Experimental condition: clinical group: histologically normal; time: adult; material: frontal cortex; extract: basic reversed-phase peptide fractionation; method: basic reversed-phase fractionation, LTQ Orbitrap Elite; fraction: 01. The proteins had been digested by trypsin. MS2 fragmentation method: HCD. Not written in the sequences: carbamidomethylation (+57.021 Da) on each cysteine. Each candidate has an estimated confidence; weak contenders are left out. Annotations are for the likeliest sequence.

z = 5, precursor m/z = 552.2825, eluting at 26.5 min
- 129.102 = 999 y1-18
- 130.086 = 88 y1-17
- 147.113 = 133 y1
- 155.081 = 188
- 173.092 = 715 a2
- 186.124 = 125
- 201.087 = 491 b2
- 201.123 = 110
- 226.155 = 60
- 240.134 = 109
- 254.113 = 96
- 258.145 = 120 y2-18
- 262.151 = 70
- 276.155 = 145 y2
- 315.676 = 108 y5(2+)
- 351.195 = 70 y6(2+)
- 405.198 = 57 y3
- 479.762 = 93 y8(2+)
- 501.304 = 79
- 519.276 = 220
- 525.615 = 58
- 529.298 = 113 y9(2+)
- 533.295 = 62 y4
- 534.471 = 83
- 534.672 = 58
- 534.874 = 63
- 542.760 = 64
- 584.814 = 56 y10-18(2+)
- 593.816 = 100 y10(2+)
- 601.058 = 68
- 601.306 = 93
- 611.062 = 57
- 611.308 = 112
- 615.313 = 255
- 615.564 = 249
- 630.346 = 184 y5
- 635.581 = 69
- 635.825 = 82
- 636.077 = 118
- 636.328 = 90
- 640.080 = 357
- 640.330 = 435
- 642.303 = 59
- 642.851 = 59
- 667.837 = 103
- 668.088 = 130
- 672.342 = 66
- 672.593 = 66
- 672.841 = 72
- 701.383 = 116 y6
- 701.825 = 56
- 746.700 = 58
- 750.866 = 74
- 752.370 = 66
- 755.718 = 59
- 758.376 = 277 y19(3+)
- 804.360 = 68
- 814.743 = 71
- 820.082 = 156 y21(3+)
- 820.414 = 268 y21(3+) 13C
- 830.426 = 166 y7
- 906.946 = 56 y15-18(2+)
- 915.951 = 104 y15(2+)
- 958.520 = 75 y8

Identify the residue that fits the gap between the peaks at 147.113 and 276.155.
It works out to 129.042, which fits glutamate (E) (residue mass 129.043).

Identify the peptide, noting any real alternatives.
AEVGKGEQKEEEEKEVKEAPKEEK
Est. probability: 0.99
Not ruled out: n/a

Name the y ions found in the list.
y1, y2, y3, y4, y5, y6, y7, y8, y9, y10, y15, y19 and y21.

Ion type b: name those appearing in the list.
b2.

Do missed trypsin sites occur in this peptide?
5: after K5, K9, K14, K17 and K21.